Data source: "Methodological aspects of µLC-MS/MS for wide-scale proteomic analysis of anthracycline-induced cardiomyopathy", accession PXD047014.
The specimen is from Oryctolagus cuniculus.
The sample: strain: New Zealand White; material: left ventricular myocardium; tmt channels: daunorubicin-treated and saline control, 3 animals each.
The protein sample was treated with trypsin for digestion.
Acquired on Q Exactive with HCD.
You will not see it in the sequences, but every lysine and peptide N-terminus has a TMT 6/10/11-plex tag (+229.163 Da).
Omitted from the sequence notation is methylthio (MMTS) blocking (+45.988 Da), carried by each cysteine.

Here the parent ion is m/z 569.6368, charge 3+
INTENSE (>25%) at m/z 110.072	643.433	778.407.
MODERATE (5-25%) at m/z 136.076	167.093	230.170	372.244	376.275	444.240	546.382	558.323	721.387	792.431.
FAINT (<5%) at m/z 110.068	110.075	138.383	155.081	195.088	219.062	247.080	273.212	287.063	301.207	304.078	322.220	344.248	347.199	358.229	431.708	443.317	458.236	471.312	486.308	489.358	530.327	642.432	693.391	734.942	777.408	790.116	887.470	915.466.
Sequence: AAWYGHCPGLK (0.99)
Modifications: only the fixed ones; Monoisotopic mass: 1705.8838 Da; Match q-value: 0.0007; From protein: Pyruvate dehydrogenase E1 component subunit beta (PDHB, G1T9V1); Residues: 163-173; Species: Oryctolagus cuniculus; Precursor neutral mass: 1705.889 Da; Residues whose order the peaks leave open: none
Peak labels:
376.275,y1
489.358,y2
546.382,y3
643.433,y4
322.220,y4 2+
792.431,y5
301.207,b1
372.244,b2
558.323,b3
721.387,b4
778.407,b5
915.466,b6
458.236,b6 2+
273.212,a1
344.248,a2
530.327,a3
693.391,a4
887.470,a6
155.081,int. PG
167.093,int. GH-CO
195.088,int. GH
287.063,int. HC
304.078,int. CPG
110.072,H immonium
136.076,Y immonium
230.170,whole tag